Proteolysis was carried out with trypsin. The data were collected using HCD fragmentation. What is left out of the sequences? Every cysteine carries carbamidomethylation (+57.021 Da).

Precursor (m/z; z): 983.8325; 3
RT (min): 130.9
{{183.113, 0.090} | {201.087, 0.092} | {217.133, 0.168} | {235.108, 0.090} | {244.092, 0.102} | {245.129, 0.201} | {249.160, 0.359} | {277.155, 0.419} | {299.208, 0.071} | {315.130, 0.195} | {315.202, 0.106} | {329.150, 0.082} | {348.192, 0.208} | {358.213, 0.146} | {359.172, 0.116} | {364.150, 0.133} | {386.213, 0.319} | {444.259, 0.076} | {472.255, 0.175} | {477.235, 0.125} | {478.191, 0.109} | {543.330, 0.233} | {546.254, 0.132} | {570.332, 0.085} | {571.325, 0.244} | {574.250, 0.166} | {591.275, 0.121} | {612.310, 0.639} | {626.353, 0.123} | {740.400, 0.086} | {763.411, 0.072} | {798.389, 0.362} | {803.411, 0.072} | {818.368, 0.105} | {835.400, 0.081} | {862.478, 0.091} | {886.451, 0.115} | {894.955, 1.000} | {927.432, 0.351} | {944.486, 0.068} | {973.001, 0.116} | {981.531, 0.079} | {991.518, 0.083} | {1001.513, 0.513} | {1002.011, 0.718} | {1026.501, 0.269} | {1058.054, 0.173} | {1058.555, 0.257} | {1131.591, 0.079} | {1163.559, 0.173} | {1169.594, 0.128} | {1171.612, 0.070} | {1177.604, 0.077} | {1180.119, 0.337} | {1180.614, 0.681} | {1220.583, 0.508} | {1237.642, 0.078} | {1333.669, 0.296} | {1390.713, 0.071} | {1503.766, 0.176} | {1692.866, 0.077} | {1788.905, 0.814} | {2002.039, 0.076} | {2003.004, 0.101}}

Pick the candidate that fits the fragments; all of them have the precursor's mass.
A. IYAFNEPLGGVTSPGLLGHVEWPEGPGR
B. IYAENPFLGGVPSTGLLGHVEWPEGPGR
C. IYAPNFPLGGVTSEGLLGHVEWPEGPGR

The answer is IYAENPFLGGVPSTGLLGHVEWPEGPGR, option B.

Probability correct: 99%
Ions assigned: {"201.087": "int AE", "217.133": "int PF-CO", "235.108": "int YA", "244.092": "int EN", "245.129": "int PF", "249.160": "a2", "277.155": "b2", "315.130": "int AEN", "348.192": "b3", "358.213": "int PFL", "359.172": "int NPF", "364.150": "int YAE", "386.213": "y4", "472.255": "int NPFL", "477.235": "b4", "478.191": "int YAEN", "571.325": "int PFLGGV", "574.250": "b5-NH3", "591.275": "b5", "612.310": "y6", "798.389": "y7", "818.368": "b7-NH3", "835.400": "b7", "894.955": "y17²⁺", "927.432": "y8", "944.486": "y18²⁺", "973.001": "y19²⁺", "1001.513": "y20²⁺", "1002.011": "y20²⁺ 13C", "1026.501": "y9", "1058.054": "y21²⁺", "1058.555": "y21²⁺ 13C", "1131.591": "y22²⁺", "1163.559": "y10", "1169.594": "b22²⁺", "1180.119": "y23²⁺", "1180.614": "y23²⁺ 13C", "1220.583": "y11", "1333.669": "y12", "1788.905": "y17"}